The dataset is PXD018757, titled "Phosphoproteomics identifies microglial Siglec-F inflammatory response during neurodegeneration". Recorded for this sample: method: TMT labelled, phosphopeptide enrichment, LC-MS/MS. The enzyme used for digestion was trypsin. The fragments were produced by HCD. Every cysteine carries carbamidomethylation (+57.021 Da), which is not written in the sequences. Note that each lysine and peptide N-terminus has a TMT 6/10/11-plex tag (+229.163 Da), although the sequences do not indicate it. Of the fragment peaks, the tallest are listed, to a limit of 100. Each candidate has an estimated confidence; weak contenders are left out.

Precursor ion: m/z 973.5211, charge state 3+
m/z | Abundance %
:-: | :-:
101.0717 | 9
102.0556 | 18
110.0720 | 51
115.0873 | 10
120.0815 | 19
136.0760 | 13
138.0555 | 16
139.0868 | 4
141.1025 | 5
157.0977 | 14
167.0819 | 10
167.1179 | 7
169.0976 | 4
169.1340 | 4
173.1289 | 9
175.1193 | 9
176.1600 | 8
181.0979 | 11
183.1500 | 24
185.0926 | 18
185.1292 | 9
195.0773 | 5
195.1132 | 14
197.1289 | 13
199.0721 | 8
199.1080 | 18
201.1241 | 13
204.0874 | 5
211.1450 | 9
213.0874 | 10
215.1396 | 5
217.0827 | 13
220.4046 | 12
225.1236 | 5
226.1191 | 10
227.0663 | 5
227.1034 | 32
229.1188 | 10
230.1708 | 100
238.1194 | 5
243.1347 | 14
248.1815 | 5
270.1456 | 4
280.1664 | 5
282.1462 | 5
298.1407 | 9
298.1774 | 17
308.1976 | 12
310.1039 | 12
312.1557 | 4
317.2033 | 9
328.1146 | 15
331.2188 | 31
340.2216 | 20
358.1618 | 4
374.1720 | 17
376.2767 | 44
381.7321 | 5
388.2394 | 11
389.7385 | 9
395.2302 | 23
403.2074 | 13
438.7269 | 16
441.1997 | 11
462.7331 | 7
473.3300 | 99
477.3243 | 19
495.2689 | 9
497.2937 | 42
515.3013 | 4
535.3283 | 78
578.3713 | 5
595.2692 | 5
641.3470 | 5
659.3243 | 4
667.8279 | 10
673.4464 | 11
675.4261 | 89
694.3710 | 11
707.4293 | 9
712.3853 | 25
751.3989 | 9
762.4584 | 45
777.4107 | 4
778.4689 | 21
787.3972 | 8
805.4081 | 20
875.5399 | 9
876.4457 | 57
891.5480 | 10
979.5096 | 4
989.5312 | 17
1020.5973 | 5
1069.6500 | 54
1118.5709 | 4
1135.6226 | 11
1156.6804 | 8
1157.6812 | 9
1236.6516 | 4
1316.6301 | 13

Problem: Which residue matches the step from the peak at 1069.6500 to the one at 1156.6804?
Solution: Peak-to-peak difference 87.0304; matches serine (S), residue mass 87.0320.

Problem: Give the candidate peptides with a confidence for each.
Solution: TPS[Phospho]PLALEDTVELSSPPLSPTTK
Confidence: 99%

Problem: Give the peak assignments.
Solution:
mz,ion
102.06,imm E
230.17,tag ion
280.17,PLS-H2O internal
282.15,SPP internal
298.18,PLS internal
308.20,PPL internal
331.22,b1
358.16,LED internal
376.28,y1
381.73,y5++
395.23,SPPL internal
477.32,y2
497.29,b3-H3PO4
535.33,y8++
578.37,y3
595.27,b3
675.43,y4
707.43,b5-H3PO4
762.46,y5
777.41,a5
778.47,b6-H3PO4
787.40,b5-H2O
805.41,b5
875.54,y6
876.45,b6
891.55,b7-H3PO4
989.53,b7
1020.60,b8-H3PO4
1069.65,y8
1118.57,b8
1135.62,b9-H3PO4
1156.68,y9
1157.68,y9 iso1
1316.63,b10-H2O